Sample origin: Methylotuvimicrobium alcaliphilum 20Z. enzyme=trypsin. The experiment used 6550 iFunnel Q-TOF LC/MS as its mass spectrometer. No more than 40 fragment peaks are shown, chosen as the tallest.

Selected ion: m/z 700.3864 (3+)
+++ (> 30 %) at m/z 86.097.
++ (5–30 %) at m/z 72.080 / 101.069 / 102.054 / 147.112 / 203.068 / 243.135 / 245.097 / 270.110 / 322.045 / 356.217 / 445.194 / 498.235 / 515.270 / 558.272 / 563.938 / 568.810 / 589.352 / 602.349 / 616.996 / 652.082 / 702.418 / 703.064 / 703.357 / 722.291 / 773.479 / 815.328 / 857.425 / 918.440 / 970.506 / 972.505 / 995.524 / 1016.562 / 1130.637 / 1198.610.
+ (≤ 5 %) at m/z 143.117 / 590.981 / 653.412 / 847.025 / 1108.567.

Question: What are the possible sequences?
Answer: LEIAVSDEILDQAIETIVK (0.99)

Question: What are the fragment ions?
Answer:
mz,ion
72.080,imm V
86.097,imm L/I
102.054,imm E
147.112,y1
203.068,SD internal
243.135,b2
356.217,b3
445.194,SDEI internal
589.352,y5
773.479,y7
857.425,b8
970.506,b9
1016.562,y9
1198.610,b11

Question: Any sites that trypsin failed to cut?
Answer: It has none.

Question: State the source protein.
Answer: Nitrogen regulatory protein P-II 2 (glnK, G4T2R7), residues 61 to 79.

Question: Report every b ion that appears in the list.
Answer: b2, b3, b8, b9 and b11.

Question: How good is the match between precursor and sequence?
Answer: The calculated m/z equals 700.3876; accordingly, the error equals -1.7 ppm.